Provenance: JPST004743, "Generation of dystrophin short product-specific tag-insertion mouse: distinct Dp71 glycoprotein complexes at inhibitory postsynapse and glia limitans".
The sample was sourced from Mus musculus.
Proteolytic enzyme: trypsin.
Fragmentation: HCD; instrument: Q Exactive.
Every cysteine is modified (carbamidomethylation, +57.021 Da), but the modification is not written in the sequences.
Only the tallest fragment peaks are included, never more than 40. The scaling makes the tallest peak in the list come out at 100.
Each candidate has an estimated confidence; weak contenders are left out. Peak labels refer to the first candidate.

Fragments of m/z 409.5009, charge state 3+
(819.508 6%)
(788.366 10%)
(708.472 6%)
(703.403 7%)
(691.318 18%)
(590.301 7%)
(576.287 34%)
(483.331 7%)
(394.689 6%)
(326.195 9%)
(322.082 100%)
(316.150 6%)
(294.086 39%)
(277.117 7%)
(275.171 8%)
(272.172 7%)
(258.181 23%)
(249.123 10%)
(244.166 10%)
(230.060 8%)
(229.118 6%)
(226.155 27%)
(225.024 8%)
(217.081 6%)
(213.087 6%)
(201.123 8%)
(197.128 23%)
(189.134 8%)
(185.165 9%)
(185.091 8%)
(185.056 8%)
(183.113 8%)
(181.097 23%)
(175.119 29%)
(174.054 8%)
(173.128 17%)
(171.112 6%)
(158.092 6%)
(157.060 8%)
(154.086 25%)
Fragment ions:
y(1): 189.134
y(2): 326.195
y(6)++: 394.689
y(4): 576.287
y(5): 691.318
y(6): 788.366
Plausible peptides: {"YCDPDSYHR[Methyl]": "35%", "something else": "65%"}